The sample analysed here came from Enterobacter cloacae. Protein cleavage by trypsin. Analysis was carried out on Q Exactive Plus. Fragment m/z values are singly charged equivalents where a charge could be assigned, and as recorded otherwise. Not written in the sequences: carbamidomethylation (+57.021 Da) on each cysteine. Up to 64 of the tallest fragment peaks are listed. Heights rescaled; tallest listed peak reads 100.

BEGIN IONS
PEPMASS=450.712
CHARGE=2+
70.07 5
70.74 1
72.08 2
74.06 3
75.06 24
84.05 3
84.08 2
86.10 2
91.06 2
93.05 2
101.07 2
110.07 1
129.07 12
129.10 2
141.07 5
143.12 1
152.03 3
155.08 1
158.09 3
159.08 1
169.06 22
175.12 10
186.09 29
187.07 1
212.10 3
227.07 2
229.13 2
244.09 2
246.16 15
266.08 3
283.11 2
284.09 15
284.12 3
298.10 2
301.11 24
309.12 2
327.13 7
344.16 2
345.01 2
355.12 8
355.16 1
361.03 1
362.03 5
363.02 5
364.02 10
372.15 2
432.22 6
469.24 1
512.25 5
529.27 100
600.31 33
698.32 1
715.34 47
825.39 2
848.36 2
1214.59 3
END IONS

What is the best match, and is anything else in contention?
GQDAPGEAR (confident)

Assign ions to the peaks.
70.07 immonium P; 84.05 immonium E-H2O; 101.07 immonium Q; 155.08 internal PG; 158.09 a2; 159.08 internal DA-CO; 169.06 b2-NH3; 175.12 y1; 186.09 b2; 187.07 internal DA; 229.13 y2-NH3; 244.09 internal QD; 246.16 y2; 283.11 b3-H2O; 284.09 b3-NH3; 284.12 internal DAP; 301.11 b3; 344.16 a4; 355.12 b4-NH3; 355.16 internal APGE; 372.15 b4; 432.22 y4; 512.25 y5-NH3; 529.27 y5; 600.31 y6; 698.32 y7-NH3; 715.34 y7; 825.39 y8-H2O